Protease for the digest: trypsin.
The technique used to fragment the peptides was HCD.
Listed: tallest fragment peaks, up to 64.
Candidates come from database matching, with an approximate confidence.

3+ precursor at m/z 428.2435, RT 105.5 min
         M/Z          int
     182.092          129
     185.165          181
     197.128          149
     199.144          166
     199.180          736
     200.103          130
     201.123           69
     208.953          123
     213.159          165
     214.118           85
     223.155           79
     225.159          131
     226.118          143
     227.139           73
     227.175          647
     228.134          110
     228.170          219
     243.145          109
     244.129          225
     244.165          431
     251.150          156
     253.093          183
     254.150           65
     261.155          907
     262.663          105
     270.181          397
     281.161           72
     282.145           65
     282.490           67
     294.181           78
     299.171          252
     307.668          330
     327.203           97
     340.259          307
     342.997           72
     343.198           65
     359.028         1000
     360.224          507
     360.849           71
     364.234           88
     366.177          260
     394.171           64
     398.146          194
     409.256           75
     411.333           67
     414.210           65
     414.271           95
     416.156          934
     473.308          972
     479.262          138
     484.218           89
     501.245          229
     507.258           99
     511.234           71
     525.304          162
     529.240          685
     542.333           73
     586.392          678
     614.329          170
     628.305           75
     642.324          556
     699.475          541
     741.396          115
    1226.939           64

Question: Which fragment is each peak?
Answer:
244.165	y2
414.271	y4
542.333	y5
416.156	b3
529.240	b4
642.324	b5
741.396	b6
227.139	y2-17
525.304	y5-17
398.146	b3-18
511.234	b4-18
501.245	a4
614.329	a5
299.171	internal VQA
364.234	internal HLL
366.177	internal DHL
479.262	internal DHLL

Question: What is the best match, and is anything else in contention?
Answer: {"YDHLLVQAVKP": "almost certain"}

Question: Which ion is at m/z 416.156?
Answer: At m/z 416.156 the ion is b3, which denotes the first 3 residues (YDH), charge 1+.

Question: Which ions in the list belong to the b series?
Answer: b3, b4, b5 and b6.

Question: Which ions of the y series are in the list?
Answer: y2, y4 and y5.